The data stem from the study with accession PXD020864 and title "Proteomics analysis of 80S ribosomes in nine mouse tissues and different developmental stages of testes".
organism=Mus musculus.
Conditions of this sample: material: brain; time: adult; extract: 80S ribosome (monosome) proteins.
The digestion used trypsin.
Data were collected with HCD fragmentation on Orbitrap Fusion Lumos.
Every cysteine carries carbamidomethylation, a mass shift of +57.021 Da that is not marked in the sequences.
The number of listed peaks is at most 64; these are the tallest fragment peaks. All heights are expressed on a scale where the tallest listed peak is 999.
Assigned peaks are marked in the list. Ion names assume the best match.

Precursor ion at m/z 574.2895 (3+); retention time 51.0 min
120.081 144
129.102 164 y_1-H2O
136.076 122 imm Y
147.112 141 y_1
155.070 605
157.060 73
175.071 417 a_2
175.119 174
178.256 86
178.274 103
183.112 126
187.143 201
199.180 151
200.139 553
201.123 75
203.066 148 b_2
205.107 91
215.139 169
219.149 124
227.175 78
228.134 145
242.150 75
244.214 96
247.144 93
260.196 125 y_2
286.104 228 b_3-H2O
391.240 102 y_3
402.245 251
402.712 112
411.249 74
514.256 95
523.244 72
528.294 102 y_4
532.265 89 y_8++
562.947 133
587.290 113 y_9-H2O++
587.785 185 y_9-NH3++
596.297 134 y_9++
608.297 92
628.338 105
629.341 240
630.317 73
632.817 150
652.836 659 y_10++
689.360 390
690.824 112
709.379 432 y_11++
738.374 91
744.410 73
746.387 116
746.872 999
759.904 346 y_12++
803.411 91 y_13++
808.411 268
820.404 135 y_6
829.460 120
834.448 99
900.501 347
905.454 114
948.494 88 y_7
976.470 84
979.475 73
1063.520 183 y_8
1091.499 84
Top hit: DSTLLQDKYEHMLK - confident
Formula: C75H121N19O25S | Precursor mass error: -2.0 ppm | Backbone bonds with an ion: 12 of 13 | Stretches of unproven order: Y9-E10